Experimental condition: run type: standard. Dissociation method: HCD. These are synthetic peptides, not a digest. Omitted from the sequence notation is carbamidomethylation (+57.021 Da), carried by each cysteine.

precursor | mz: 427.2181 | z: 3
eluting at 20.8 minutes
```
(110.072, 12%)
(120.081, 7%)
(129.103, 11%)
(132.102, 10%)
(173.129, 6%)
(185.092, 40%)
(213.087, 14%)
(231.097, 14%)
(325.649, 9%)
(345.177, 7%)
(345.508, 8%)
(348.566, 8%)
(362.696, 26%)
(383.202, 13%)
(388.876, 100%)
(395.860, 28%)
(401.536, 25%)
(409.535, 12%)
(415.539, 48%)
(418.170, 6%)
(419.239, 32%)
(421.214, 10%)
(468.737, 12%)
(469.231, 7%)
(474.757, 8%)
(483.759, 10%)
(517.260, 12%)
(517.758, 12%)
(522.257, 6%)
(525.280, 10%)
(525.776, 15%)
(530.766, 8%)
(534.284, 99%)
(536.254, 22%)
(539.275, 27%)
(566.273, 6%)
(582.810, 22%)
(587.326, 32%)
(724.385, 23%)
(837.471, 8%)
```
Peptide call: DPTEIHNRGQL
Estimated confidence: 99%
Mods: none | Formula: C53H86N18O19 | Calculated monoisotopic mass: 1278.6317 Da | Error: +0.6 ppm | Intensity explained: 62% | Precursor neutral mass: 1278.632 Da | Order not shown by the fragments: N7-Q10
Ions assigned: imm. H at 110.07; y1 at 132.10; a2 at 185.09; b2 at 213.09; internal-TE at 231.10; y6++ at 362.70; y10+++ at 388.88; y7++ at 419.24; precursor-H2O+++ at 421.21; y8-H2O++ at 474.76; y8++ at 483.76; y9-H2O++ at 525.28; y9-NH3++ at 525.78; y9++ at 534.28; y10++ at 582.81; y5 at 587.33; y6 at 724.39; y7 at 837.47